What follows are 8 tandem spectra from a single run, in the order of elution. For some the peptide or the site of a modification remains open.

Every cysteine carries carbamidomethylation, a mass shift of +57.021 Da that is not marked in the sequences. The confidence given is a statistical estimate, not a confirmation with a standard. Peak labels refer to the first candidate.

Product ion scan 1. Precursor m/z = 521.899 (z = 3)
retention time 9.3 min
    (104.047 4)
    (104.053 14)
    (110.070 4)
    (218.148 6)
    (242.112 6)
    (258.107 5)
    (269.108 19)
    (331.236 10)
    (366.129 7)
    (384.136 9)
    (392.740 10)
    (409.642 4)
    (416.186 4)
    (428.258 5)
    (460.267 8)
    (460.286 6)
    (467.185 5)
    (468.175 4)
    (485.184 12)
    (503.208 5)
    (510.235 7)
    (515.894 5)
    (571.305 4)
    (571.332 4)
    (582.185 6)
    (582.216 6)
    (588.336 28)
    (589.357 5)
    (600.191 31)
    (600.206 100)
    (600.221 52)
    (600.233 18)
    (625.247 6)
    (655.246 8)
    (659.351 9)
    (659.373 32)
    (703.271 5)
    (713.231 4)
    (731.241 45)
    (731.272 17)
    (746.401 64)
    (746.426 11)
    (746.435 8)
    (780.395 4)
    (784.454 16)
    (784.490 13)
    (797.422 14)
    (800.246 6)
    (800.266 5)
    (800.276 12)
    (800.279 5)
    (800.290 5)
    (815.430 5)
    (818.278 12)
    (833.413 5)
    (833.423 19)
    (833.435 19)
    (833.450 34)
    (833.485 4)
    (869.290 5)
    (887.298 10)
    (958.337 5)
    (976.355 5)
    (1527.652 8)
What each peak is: y2 +AK = 218.148, y3 +I = 331.236, y5 +QE = 588.336, y6 +A = 659.373, y7 +S = 746.401, y8 +S = 833.435, b2 +HM = 269.108, b3 +D = 384.136, b4 +T = 485.184, b5 +D = 600.206, b6 +M = 731.241, b6^2 = 366.129, b7 +S = 818.278, b7^2 = 409.642, b9 +SA = 976.355, y5-NH3 = 571.305, y8-H2O = 815.430, b6-H2O = 713.231, b7-H2O = 800.266, b8-H2O = 887.298, b9-H2O = 958.337, precursor-H2O^3 = 515.894, internal QE = 258.107, M immonium = 104.053, H immonium = 110.070
Best match: HMDTDMSSAQEIAK
How sure: 0.99
Stretches of unproven order: H1-M2, Q10-E11, A13-K14

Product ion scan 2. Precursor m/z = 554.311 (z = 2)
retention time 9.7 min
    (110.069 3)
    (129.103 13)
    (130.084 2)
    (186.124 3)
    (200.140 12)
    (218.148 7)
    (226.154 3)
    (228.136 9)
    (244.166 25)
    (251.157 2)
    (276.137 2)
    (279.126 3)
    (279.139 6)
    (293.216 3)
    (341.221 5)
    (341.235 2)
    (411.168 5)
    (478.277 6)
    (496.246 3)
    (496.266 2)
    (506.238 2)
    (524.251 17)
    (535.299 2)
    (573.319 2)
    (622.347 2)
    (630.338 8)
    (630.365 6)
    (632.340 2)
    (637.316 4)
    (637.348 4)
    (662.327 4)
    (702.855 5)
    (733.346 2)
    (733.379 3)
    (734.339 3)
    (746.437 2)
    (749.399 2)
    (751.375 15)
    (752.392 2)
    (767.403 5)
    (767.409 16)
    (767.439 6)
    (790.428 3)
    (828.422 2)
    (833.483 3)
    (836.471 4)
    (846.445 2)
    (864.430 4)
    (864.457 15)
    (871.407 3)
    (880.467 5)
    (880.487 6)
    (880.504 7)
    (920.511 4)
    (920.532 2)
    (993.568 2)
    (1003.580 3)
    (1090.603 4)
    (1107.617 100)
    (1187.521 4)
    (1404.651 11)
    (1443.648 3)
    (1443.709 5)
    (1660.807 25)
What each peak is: y2 +PK = 244.166, y5 +SEI = 573.319, y6 +G = 630.338, y7 +H = 767.403, y8 +L = 880.487, y9 +L = 993.568, b2 +NL = 228.136, b3 +L = 341.221, b4 +H = 478.277, b5 +G = 535.299, b7 +SE = 751.375, b8 +I = 864.457, y1-H2O = 129.103, y1-NH3 = 130.084, y2-H2O = 226.154, y7-H2O = 749.399, b7-NH3 = 734.339, b8-H2O = 846.445, a2 = 200.140, precursor = 1107.617, H immonium = 110.069
Best match: NLLHGSEIPK
How sure: 0.99
Stretches of unproven order: S6-E7, P9-K10

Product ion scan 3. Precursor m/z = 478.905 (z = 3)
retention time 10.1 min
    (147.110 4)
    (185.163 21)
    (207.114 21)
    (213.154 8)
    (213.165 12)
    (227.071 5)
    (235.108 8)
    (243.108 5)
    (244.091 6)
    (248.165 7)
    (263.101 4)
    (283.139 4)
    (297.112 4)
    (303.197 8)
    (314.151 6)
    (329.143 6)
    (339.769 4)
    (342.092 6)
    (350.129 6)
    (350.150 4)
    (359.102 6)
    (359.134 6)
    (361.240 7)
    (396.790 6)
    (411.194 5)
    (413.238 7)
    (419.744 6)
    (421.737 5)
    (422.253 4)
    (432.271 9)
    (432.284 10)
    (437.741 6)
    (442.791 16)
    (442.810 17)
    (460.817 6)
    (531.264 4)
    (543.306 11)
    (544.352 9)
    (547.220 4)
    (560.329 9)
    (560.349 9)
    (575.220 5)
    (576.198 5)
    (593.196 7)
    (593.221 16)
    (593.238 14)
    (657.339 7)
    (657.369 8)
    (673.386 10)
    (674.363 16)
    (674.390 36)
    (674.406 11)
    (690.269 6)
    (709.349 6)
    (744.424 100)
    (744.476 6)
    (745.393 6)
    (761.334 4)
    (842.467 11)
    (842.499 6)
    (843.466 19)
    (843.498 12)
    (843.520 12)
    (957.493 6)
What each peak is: y1 +K = 147.110, y2 +T = 248.165, y3 +L = 361.240, y4 +A = 432.284, y5 +Q = 560.349, y6 +N = 674.390, y8 +PA = 842.467, y8^2 = 421.737, y9 +D = 957.493, b2 +SF = 235.108, b3 +D = 350.129, b5 +QD = 593.221, b6 +P = 690.269, y5-NH3 = 543.306, y6-NH3 = 657.369, b5-H2O = 575.220, b5-NH3 = 576.198, a2 = 207.114, internal PAN = 283.139, internal PANQ = 411.194
Best match: SFDQDPANQALTK
How sure: 0.99
Stretches of unproven order: S1-F2

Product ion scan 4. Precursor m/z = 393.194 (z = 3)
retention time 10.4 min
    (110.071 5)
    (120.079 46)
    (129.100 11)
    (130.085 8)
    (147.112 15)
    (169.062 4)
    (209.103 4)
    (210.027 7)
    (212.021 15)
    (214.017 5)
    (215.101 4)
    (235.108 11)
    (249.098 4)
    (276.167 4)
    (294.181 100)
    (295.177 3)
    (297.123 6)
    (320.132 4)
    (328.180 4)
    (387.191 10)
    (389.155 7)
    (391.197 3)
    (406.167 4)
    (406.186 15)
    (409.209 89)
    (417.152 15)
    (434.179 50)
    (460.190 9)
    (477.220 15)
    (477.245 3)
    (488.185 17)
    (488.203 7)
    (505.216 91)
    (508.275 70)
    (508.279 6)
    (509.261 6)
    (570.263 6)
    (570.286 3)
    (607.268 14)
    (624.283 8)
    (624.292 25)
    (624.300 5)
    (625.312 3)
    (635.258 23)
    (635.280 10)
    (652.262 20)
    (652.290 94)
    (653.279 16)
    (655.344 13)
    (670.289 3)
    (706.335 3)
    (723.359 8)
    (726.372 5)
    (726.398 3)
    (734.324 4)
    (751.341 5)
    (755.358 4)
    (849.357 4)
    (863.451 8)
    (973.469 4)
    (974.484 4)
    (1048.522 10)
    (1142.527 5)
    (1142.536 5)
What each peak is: y1 +K = 147.112, y2 +F = 294.181, y3 +D = 409.209, y4 +V = 508.275, y5 +F = 655.344, y5^2 = 328.180, y6 +A = 726.372, y7 +H = 863.451, y9 +GQ = 1048.522, b6 = 670.289, y1-NH3 = 130.085, y3-H2O = 391.197, y8-NH3 = 974.484, b2-H2O = 169.062, b3-H2O = 297.123, b4-H2O = 434.179, b5-H2O = 505.216, b6-H2O = 652.290, b6-NH3 = 653.279, b7-H2O = 751.341, precursor-H2O^3 = 387.191, internal HA = 209.103, internal VD = 215.101, H immonium = 110.071, F immonium = 120.079
Best match: EGQHAFVDFK
How sure: 0.99
Stretches of unproven order: G2-Q3

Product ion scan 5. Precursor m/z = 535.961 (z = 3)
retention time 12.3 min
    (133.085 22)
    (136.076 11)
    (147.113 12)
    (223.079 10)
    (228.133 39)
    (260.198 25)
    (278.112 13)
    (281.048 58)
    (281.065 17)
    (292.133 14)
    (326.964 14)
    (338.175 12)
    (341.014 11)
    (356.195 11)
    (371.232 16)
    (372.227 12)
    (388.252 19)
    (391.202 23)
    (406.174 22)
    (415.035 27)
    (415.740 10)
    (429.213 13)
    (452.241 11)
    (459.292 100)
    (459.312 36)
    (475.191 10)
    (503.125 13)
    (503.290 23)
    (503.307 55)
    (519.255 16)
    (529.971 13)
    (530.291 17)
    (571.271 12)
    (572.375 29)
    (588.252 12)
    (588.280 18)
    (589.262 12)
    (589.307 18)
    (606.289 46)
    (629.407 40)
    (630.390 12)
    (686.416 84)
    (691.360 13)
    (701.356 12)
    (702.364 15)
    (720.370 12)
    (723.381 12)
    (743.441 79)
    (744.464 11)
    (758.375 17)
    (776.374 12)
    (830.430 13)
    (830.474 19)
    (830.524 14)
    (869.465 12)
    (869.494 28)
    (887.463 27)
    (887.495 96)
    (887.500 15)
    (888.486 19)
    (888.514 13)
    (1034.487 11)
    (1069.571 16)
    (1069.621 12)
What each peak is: y1 +K = 147.113, y2 +I = 260.198, y3 +Q = 388.252, y4 +A = 459.292, y5 +I = 572.375, y6 +G = 629.407, y7 +G = 686.416, y8 +G = 743.441, y8^2 = 372.227, y9 +S = 830.474, y9^2 = 415.740, y10 +G = 887.495, b2 +IN = 228.133, b3 +Y = 391.202, b4 +Q = 519.255, b5 +S = 606.289, b11 = 1034.487, y3-NH3 = 371.232, y10-H2O = 869.494, b5-H2O = 588.280, b5-NH3 = 589.262, b6-H2O = 701.356, b7-H2O = 758.375, precursor-NH3^3 = 530.291, internal NY = 278.112, internal NYQ = 406.174, Y immonium = 136.076
Best match: INYQSIGSGGGIAQIK
How sure: 0.99
Stretches of unproven order: I1-N2

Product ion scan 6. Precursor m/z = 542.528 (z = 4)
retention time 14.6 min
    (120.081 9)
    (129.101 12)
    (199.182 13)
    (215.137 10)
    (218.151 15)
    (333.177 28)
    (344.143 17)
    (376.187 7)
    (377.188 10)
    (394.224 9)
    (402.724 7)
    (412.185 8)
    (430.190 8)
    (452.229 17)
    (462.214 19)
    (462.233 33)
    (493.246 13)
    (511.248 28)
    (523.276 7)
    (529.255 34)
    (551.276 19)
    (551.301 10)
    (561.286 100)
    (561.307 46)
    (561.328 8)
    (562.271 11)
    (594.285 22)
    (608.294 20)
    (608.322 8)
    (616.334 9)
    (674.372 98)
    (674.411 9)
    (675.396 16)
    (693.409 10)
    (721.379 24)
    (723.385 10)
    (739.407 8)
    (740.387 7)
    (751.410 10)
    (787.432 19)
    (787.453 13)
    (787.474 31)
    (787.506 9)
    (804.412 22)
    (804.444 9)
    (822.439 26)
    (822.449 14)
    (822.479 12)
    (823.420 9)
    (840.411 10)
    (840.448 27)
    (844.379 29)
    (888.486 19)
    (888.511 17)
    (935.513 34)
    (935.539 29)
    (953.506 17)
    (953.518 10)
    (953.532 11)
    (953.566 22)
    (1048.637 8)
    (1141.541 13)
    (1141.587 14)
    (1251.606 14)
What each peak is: y3 +NDK = 376.187, y5 +AF = 594.285, y7 +SY = 844.379, y10 +PTV = 1141.541, b4 = 452.229, b5 +V = 551.301, b7 +VT = 751.410, y1-H2O = 129.101, y10-H2O^2 = 562.271, y11-H2O = 1251.606, F immonium = 120.081
Best match: SHVQVVTFQPTVSYAFNDK
How sure: 0.90
Stretches of unproven order: S1-Q4, V6-T7, F8-Q9, P10-V12, S13-Y14, A15-F16, N17-K19

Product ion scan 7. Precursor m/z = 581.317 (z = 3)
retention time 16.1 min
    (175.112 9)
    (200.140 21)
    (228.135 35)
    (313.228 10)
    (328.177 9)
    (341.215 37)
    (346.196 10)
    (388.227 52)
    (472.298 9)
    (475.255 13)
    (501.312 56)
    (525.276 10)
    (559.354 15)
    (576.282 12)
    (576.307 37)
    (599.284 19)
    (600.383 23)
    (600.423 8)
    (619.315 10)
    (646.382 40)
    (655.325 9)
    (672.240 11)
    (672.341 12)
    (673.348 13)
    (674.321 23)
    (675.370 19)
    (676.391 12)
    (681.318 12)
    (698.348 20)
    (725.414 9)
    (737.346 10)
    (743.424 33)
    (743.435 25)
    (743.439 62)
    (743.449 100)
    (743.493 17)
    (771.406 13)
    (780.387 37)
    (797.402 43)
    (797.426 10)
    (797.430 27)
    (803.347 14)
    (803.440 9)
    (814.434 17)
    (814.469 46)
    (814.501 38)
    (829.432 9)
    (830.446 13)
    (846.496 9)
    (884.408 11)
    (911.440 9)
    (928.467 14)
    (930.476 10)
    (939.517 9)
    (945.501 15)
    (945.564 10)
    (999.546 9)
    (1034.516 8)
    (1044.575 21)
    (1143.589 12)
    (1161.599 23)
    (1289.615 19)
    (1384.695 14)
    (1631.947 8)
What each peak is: y5 = 559.354, y6 +S = 646.382, y7 +P = 743.439, y8 +A = 814.469, y9 +M = 945.501, y10 +V = 1044.575, b6 = 698.348, b7 +V = 797.426, b8 +M = 928.467, b6-NH3 = 681.318, b7-NH3 = 780.387, b8-NH3 = 911.440, internal LQV = 341.215
Best match: VNNELQVMAPSSLLAR
How sure: 0.45
Lower-ranked matches: VNNEIQVMAPSSLLAR (0.45)
I/L variants: identical fragment masses.

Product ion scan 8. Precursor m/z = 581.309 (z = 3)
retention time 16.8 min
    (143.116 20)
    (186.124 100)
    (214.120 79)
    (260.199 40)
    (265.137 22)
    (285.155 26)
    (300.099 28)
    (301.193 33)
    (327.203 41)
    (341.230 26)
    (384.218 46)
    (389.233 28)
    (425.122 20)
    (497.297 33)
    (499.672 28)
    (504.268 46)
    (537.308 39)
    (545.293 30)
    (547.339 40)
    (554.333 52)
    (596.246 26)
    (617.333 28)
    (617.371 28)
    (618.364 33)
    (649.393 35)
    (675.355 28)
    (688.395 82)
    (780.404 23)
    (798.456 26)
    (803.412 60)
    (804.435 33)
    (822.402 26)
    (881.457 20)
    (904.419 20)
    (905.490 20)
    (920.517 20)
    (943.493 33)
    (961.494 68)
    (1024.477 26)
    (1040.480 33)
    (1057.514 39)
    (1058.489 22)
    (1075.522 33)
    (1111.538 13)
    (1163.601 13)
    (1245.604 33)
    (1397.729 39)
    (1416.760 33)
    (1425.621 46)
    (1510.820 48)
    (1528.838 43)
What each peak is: y2 +LK = 260.199, y3 +E = 389.233, y4 +D = 504.268, y6 +AI = 688.395, y7 +D = 803.412, y9 +GT = 961.494, y10 +N = 1075.522, y15 = 1528.838, b2 +NV = 214.120, b3 +I = 327.203, b4 +G = 384.218, b6 +IG = 554.333, y10-H2O = 1057.514, y10-NH3 = 1058.489, y14-H2O = 1397.729, y15-H2O = 1510.820, b6-NH3 = 537.308, b7-H2O = 649.393, a2 = 186.124, internal GIN = 285.155
Best match: NVIGIGINGTDAIDELK
How sure: 0.75
Lower-ranked matches: NVLGIGINGTDAIDELK (0.15)
I/L variants: identical fragment masses.

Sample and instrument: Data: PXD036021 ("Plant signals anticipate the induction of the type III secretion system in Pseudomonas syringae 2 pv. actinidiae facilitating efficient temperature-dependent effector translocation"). This sample is of Pseudomonas syringae origin. Culture supernatants concentrated (3 kDa), acetone precipitated, solubilized in urea/thiourea/CHAPS, trypsin digested; micro-LC C18, TripleTOF 5600+, DDA and DIA (SWATH) label-free. enzyme=trypsin. For these measurements the instrument was TripleTOF 5600.